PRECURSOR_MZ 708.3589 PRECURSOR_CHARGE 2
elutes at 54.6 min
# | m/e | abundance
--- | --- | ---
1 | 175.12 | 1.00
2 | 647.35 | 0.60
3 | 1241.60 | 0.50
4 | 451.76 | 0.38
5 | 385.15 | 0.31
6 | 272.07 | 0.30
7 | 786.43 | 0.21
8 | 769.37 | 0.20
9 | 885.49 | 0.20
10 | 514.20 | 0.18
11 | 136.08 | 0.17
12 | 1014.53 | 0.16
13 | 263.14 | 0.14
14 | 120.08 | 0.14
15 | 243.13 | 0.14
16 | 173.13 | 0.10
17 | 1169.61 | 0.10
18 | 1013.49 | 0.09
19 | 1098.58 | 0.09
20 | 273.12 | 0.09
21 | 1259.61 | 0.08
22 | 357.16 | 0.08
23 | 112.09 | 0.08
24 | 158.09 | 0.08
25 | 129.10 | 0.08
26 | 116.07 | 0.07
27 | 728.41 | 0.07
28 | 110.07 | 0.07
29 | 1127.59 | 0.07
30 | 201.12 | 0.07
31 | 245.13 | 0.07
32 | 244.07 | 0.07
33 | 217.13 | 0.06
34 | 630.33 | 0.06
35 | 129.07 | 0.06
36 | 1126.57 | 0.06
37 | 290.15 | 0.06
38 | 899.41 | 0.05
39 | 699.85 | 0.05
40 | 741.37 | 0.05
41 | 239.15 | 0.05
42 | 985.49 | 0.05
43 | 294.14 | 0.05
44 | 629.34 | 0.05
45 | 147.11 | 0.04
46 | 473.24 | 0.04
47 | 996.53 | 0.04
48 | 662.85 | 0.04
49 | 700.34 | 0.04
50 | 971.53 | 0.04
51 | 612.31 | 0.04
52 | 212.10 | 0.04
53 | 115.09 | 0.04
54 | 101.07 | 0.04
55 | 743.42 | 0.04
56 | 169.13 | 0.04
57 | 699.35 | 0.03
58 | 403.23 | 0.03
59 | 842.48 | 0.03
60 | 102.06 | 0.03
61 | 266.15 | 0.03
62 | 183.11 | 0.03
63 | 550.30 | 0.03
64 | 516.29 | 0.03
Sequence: [Gln->pyro-Glu]-QC[Carbamidomethyl]LEVRPFIDR
Assignment confidence: 0.99
Runners-up: none close
Theoretical neutral mass: 1414.7027 Da
Mass error: +0.4 ppm
Explained intensity: 77%
Bond coverage: 8 of 10
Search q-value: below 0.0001
Precursor neutral mass: 1414.703 Da
Residues whose order the peaks leave open: Q1-C2, V5-R6
Annotation:
175.12,y1 +R
290.15,y2 +D
403.23,y3 +I
550.30,y4 +F
647.35,y5 +P
451.76,y7^2 +VR
516.29,y8^2 +E
272.07,b2 +[Gln->pyro-Glu]-QC[Carbamidomethyl]
385.15,b3 +L
514.20,b4 +E
769.37,b6 +VR
1013.49,b8 +PF
1126.57,b9 +I
1241.60,b10 +D
158.09,y1-NH3
273.12,y2-NH3
629.34,y5-H2O
630.33,y5-NH3
786.43,y6-NH3
885.49,y7-NH3
1014.53,y8-NH3
244.07,a2
357.16,a3
741.37,a6
985.49,a8
1098.58,a9
699.35,precursor-H2O^2
217.13,internal-PF-CO
243.13,internal-LE
245.13,internal-PF
473.24,internal-PFID
101.07,imm Q
102.06,imm E
112.09,imm R-NH3
120.08,imm F
699.85,precursor-H2O^2 13C

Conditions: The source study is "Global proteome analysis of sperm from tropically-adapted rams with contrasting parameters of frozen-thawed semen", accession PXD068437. Sample origin: Ovis aries. Sample details: strain: hair sheep. Protease used: trypsin. The spectra were recorded on Q Exactive Plus.